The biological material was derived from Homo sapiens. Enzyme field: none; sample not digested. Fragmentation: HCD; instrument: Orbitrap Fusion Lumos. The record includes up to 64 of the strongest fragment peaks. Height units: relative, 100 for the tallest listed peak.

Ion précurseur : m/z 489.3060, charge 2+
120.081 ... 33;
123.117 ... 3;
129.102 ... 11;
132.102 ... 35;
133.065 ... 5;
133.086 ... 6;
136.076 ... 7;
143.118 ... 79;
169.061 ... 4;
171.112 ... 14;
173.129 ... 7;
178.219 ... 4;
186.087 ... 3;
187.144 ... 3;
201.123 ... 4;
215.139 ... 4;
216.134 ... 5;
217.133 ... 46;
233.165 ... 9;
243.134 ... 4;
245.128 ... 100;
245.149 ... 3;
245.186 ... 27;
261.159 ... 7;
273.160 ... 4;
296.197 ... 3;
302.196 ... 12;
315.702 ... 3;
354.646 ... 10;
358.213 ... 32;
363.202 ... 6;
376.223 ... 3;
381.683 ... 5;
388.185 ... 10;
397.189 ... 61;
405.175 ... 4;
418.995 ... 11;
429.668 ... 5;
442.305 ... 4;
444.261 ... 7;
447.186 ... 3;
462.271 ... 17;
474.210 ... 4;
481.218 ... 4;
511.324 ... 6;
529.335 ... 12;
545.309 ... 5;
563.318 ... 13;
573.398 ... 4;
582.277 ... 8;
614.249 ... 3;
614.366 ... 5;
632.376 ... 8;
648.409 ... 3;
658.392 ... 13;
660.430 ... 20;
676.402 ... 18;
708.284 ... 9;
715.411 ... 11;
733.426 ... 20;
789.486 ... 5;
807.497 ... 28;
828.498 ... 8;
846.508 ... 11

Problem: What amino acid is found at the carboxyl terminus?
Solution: L/I, leucine or isoleucine.

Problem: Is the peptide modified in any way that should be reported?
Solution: No modification to report.

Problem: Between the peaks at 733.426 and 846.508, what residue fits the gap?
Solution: The two peaks differ by 113.082; this matches leucine or isoleucine (L/I), residue mass 113.084.

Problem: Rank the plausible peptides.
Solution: GLFSKVTLI, near certain, 99%

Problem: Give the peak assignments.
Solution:
132.102 y1
245.186 y2
573.398 y5
660.430 y6
807.497 y7
171.112 b2
632.376 b6
733.426 b7
846.508 b8
789.486 y7-H2O
614.366 b6-H2O
715.411 b7-H2O
358.213 b7-H2O^2
828.498 b8-H2O
143.118 a2
173.129 internal VT-CO
187.144 internal TL-CO
201.123 internal VT
215.139 internal TL
216.134 internal SK
233.165 internal LF-CO
261.159 internal LF
363.202 internal FSK
442.305 internal KVTL
462.271 internal FSKV
120.081 imm. F